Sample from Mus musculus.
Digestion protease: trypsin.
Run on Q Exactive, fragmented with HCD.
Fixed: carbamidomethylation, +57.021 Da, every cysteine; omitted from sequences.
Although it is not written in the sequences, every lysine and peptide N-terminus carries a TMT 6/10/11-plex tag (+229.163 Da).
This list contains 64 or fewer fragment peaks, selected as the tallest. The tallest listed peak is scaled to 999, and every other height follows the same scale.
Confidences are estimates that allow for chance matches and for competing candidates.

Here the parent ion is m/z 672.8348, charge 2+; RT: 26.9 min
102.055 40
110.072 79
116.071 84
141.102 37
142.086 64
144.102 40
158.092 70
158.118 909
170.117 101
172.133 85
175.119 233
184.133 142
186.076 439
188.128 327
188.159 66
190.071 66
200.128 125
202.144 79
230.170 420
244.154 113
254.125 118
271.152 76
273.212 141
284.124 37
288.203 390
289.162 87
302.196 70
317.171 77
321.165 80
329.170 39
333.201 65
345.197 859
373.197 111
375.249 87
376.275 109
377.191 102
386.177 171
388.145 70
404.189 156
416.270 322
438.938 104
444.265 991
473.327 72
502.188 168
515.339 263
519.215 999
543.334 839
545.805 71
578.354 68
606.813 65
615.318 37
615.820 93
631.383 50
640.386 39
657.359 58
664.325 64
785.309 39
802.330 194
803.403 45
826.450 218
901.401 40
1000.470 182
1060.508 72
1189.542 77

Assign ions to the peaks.
y4 519.215; y7 802.330; y8 901.401; y9 1000.470; b1 345.197; b2 444.265; b3 543.334; b4 640.386; b6 826.450; y3-NH3 388.145; y4-NH3 502.188; y7-NH3 785.309; a2 416.270; a3 515.339; p-NH3²⁺ 664.325; int. NR 271.152; int. PAD 284.124; int. DNR 386.177; cleaved tag 230.170

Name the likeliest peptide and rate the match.
DVVPADNRDD, 0.99

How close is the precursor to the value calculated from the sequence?
Using the theoretical m/z of 672.8333, one obtains an error of +2.3 ppm.